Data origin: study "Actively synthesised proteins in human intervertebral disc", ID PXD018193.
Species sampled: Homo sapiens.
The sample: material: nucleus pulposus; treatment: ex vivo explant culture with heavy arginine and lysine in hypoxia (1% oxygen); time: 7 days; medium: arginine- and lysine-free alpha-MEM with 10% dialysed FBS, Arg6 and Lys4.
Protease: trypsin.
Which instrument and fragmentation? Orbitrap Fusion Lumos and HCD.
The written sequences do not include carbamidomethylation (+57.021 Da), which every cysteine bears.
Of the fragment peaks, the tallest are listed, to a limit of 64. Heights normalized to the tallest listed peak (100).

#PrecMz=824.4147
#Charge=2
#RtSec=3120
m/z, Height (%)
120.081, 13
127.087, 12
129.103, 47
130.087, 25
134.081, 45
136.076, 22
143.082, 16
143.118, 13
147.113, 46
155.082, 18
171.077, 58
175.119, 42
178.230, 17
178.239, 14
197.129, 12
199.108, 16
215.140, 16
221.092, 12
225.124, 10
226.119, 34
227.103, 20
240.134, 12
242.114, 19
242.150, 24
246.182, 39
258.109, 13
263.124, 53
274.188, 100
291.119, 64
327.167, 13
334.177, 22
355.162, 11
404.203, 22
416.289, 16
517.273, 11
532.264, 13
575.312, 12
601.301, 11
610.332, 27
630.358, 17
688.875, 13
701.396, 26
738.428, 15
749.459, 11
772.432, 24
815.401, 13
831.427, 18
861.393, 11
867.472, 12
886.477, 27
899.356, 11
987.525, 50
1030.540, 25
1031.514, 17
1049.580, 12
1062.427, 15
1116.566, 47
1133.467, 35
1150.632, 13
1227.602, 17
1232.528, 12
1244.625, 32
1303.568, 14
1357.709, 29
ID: (+43.01)-DNPQTHYYAVAVVK
Confidence: likely
Neutral mass: 1646.815 Da
Identified fragments:
- y1-H2O, 129.10
- y1-NH3, 130.09
- imm Y, 136.08
- y1, 147.11
- AVA internal, 242.15
- y2, 246.18
- PQT internal, 327.17
- YAV internal, 334.18
- y4, 416.29
- y7, 749.46
- prec-H2O++, 815.40
- b7, 899.36
- y9, 1049.58
- b8, 1062.43
- b9, 1133.47
- y10, 1150.63
- b10, 1232.53
- b11, 1303.57
- y12-H2O, 1357.71